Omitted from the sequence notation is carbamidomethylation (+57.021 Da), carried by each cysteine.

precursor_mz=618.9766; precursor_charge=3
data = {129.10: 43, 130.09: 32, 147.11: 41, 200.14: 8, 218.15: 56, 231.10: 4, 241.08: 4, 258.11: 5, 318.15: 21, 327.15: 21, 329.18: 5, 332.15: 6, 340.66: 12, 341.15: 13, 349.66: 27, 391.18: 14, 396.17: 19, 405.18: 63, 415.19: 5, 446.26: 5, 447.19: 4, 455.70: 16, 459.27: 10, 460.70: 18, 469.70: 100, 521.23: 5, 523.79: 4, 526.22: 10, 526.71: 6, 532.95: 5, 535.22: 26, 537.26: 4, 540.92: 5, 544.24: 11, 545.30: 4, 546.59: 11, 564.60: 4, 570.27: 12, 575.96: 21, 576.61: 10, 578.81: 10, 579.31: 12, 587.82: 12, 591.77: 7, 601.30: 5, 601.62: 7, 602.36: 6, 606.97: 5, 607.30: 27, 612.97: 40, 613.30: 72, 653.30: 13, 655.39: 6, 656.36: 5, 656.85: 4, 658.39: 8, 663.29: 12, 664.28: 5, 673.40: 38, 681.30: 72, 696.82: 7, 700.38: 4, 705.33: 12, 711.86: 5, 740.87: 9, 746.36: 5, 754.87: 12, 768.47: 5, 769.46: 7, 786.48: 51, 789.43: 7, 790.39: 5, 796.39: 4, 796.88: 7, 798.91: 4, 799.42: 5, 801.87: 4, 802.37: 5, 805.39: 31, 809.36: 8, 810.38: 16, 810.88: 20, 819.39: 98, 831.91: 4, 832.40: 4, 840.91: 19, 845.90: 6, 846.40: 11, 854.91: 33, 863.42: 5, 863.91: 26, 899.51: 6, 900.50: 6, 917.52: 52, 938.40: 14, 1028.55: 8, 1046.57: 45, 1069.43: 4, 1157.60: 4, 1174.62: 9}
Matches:
1. EEREHQEMLARVEAK | 0.99
PTMs: none | Molecular formula: C76H127N25O27S | Precursor mass error: +1.4 ppm | Matched intensity: 77% | Cleavages seen: 14 of 14 | Organism: Trichoplusia ni | Precursor neutral mass: 1853.908 Da | Order taken from the database: none
Peak annotations: 147.11 -> y1, 218.15 -> y2, 446.26 -> y4, 602.36 -> y5, 673.40 -> y6, 786.48 -> y7, 917.52 -> y8, 459.27 -> y8^2+, 1046.57 -> y9, 523.79 -> y9^2+, 1174.62 -> y10, 587.82 -> y10^2+, 798.91 -> y13^2+, 532.95 -> y13^3+, 575.96 -> y14^3+, 415.19 -> b3, 544.24 -> b4, 681.30 -> b5, 341.15 -> b5^2+, 809.36 -> b6, 405.18 -> b6^2+, 938.40 -> b7, 469.70 -> b7^2+, 1069.43 -> b8, 535.22 -> b8^2+, 591.77 -> b9^2+, 705.33 -> b11^2+, 754.87 -> b12^2+, 819.39 -> b13^2+, 854.91 -> b14^2+, 129.10 -> y1-H2O, 130.09 -> y1-NH3, 200.14 -> y2-H2O, 329.18 -> y3-H2O, 655.39 -> y6-H2O, 768.47 -> y7-H2O, 769.46 -> y7-NH3, 899.51 -> y8-H2O, 900.50 -> y8-NH3, 1028.55 -> y9-H2O, 1157.60 -> y10-NH3, 578.81 -> y10-H2O^2+, 579.31 -> y10-NH3^2+, 711.86 -> y12-H2O^2+, 241.08 -> b2-H2O, 663.29 -> b5-H2O, 332.15 -> b5-H2O^2+, 396.17 -> b6-H2O^2+, 460.70 -> b7-H2O^2+, 526.71 -> b8-NH3^2+, 696.82 -> b11-NH3^2+, 746.36 -> b12-NH3^2+, 810.38 -> b13-H2O^2+, 810.88 -> b13-NH3^2+, 845.90 -> b14-H2O^2+, 846.40 -> b14-NH3^2+, 231.10 -> a2, 653.30 -> a5, 612.97 -> parent-H2O^3+, 613.30 -> parent-NH3^3+, 258.11 -> internal-QE, 799.42 -> y13^2+ M+1

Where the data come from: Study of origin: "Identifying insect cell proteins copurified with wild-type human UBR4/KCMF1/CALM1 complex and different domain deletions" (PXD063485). The sample comes from Trichoplusia ni. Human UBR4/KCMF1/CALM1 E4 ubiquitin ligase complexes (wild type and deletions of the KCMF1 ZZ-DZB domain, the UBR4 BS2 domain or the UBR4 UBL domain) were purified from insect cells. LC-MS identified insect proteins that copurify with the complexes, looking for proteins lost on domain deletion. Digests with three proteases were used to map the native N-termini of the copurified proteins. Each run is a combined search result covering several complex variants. Conditions of this sample: strain: High Five cells; material: purified recombinant human UBR4/KCMF1/CALM1 complex with copurified insect proteins; extract: HisTrap affinity and size-exclusion purification. Peptides were produced with trypsin as the protease. The instrument in this experiment was Orbitrap Exploris 480; ions were fragmented by HCD.